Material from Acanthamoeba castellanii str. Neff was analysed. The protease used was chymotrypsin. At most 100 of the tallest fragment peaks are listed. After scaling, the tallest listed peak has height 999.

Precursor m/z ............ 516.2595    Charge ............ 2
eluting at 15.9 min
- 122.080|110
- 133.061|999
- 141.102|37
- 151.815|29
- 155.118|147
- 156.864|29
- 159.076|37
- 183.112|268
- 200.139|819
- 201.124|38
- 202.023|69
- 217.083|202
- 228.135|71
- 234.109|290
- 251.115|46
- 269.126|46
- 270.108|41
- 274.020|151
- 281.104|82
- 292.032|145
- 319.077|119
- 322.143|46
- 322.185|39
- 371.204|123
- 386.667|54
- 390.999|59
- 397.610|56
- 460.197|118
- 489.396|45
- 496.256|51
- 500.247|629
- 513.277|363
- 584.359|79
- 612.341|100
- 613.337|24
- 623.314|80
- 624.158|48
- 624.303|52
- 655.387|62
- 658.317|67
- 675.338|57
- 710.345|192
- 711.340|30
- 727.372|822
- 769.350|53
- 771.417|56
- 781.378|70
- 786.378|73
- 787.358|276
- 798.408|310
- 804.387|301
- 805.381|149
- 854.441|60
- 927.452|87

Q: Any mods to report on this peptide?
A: No modifications to list.

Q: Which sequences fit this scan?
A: NLERVDATN - almost certain

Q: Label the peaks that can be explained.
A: {"133.06": "y1+", "727.37": "b6+", "200.14": "a2+", "500.25": "int. ERVD", "513.28": "b4+", "798.41": "b7+", "804.39": "y7+", "234.11": "y2+", "787.36": "y7-NH3+", "217.08": "y2-NH3+", "710.35": "b6-NH3+", "371.20": "int. RVD", "612.34": "b5+", "786.38": "y7-H2O+", "228.14": "b2+", "781.38": "b7-NH3+", "658.32": "y6-NH3+", "675.34": "y6+", "496.26": "b4-NH3+"}

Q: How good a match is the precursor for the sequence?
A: Taking 516.2594 as the calculated m/z, the error equals +0.1 ppm.